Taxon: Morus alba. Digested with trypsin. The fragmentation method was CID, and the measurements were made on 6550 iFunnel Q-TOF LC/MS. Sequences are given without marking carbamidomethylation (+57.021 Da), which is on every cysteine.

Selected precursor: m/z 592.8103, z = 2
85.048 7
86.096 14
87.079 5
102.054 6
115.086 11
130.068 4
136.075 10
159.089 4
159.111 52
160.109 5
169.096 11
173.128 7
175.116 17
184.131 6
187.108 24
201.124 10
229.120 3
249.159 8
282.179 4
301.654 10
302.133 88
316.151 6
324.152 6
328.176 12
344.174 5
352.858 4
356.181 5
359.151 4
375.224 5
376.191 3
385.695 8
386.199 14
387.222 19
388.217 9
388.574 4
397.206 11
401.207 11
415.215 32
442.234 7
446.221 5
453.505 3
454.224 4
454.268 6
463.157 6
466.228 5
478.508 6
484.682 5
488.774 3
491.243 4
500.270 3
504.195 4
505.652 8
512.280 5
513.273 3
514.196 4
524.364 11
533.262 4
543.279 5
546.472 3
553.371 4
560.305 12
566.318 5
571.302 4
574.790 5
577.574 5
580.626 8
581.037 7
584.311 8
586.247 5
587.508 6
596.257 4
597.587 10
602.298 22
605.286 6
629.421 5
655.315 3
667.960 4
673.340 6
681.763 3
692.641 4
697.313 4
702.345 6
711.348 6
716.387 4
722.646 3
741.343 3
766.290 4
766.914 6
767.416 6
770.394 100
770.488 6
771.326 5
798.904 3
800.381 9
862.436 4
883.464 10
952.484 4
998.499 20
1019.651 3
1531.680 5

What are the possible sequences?
SVDLPAPWSGR (very high, 99%)

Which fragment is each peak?
770.394: y7
302.133: b3
159.111: a2
415.215: b4
187.108: b2
602.298: y5
998.499: y9
387.222: a4
175.116: y1
86.096: imm. L/I
328.176: y6-H2O 2+
169.096: b2-H2O
397.206: b4-H2O
301.654: y5 2+
883.464: y8
385.695: y7 2+
442.234: y8 2+
673.340: y6
512.280: b5
159.089: imm. W
282.179: int(LPA)
491.243: y9-NH3 2+
655.315: y6-H2O